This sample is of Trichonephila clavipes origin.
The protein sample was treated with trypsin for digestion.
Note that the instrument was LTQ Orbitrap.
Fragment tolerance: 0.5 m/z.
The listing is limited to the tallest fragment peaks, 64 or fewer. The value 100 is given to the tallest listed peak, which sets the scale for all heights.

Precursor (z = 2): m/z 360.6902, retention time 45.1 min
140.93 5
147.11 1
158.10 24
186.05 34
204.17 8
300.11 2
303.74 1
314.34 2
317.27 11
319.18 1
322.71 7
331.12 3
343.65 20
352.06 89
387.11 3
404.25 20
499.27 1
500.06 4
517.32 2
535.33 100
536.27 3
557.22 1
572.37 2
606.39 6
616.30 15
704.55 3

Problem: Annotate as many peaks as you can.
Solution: 147.11 is y1 +K, 204.17 is y2 +G, 535.33 is y5 +MSL, 606.39 is y6 +A, 186.05 is b2 +NA, 300.11 is b3-NH3, 387.11 is b4-NH3, 499.27 is b5-H2O, 158.10 is a2, 317.27 is y3 or b3, 404.25 is y4 or b4, 352.06 is p-H2O^2, 536.27 is y5 iso1

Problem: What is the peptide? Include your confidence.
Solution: NAMSLGK
Confidence in the match: 99%

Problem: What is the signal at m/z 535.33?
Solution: m/z 535.33 is y5: the last 5 residues (MSLGK), charge 1+.

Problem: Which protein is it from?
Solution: Spider silk-constituting element SpiCE-NMa1 (SpiCE-NMa1, A0A8X6WFD3), residues 180 to 186.